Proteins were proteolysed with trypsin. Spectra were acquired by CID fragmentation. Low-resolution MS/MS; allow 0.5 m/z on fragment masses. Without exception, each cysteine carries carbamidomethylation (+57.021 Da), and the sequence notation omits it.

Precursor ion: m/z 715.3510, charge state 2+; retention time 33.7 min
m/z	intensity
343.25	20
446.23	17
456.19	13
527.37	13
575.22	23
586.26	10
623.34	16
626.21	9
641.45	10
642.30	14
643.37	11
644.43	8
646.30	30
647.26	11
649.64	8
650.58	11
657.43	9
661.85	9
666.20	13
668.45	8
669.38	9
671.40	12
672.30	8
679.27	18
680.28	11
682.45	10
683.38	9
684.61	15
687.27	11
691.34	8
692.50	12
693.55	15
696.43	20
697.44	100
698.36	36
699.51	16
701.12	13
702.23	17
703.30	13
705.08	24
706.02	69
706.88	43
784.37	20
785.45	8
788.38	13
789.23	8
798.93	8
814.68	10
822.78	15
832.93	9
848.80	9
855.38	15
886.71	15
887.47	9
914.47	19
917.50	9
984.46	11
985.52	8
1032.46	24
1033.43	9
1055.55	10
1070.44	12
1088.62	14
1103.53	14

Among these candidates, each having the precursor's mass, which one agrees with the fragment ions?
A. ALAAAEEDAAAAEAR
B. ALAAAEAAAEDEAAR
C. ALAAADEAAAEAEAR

Which one? C, ALAAADEAAAEAEAR.

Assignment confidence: very high
Peak annotations:
  446.23 y4
  575.22 y5
  623.34 y13++
  642.30 b7
  646.30 y6
  647.26 y6 13C
  706.02 p-H2O++
  784.37 b9
  785.45 b9 13C
  788.38 y8
  789.23 y8 13C
  855.38 b10
  917.50 y9
  984.46 b11
  985.52 b11 13C
  1032.46 y10
  1033.43 y10 13C
  1055.55 b12
  1103.53 y11